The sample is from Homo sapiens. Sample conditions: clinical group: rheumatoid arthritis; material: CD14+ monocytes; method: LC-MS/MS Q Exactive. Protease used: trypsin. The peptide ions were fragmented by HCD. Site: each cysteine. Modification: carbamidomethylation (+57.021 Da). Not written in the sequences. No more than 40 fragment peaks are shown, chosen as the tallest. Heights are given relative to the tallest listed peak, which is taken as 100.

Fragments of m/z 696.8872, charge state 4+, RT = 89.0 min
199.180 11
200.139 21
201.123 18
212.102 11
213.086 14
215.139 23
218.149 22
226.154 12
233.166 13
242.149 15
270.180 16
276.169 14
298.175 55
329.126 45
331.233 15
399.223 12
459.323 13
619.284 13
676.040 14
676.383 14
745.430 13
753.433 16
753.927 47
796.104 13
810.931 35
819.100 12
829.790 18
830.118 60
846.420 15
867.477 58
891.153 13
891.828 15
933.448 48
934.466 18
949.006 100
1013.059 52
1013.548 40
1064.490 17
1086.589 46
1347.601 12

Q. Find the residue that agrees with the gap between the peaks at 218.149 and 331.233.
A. The spacing comes out at 113.084. That corresponds to leucine or isoleucine (L/I), residue mass 113.084.

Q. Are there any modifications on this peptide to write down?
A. Yes. To report: acetylation on the N-terminus.

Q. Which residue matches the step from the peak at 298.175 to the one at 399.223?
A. The gap comes to 101.048. The residue that fits is threonine (T), residue mass 101.048.

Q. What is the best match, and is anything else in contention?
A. (ac)-AALTTLFKYIDENQDRYIKKLAK
Conf.: very high
Also possible: none

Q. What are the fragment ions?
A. [(218.149, "y2"), (331.233, "y3"), (459.323, "y4"), (753.433, "y12²⁺"), (810.931, "y13²⁺"), (867.477, "y14²⁺"), (949.006, "y15²⁺"), (1013.059, "y16²⁺"), (1086.589, "y17²⁺"), (796.104, "y19³⁺"), (829.790, "y20³⁺"), (891.153, "y22³⁺"), (298.175, "b3"), (399.223, "b4"), (200.139, "y2-H2O"), (201.123, "y2-NH3"), (270.180, "a3"), (215.139, "internal-LT"), (276.169, "internal-FK")]

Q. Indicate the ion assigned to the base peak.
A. Peak at m/z 949.006, assigned y15²⁺: the last 15 residues (YIDENQDRYIKKLAK), charge 2+.